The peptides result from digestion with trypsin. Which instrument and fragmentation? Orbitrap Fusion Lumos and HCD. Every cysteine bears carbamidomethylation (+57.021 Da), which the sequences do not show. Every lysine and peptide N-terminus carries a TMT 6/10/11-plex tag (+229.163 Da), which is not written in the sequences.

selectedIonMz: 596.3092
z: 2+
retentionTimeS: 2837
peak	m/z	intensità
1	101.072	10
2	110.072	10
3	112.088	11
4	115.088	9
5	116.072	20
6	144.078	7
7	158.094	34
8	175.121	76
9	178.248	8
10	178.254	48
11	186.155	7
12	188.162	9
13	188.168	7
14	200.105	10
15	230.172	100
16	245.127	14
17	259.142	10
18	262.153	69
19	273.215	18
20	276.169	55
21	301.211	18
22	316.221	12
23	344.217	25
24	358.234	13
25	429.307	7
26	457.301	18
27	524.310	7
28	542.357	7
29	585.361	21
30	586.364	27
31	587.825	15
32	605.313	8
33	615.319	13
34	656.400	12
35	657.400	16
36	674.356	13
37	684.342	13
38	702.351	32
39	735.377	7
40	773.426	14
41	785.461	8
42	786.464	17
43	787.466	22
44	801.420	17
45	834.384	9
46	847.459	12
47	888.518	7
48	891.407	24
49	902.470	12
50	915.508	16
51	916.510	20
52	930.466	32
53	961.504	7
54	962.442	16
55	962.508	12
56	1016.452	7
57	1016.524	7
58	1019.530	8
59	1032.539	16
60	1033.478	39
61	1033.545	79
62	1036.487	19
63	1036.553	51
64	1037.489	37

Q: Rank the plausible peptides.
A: AGPCSVESR
Confidence in the match: 99%
Other possibilities: -

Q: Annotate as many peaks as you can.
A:
immonium R-17 112.088
y1-17 158.094
y1 175.121
cleaved tag 230.172
y2-17 245.127
y2 262.153
a1 273.215
b1 301.211
b2 358.234
b4 615.319
a5 674.356
b5-18 684.342
b5 702.351
a6 773.426
b6 801.420
y7 834.384
y8 891.407
a7 902.470
b7 930.466

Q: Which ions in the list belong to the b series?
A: b1, b2, b4, b5, b6 and b7.

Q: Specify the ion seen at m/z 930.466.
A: At m/z 930.466 the ion is b7, which denotes the first 7 residues (AGPCSVE), charge 1+.

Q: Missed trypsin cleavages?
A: No missed cleavages.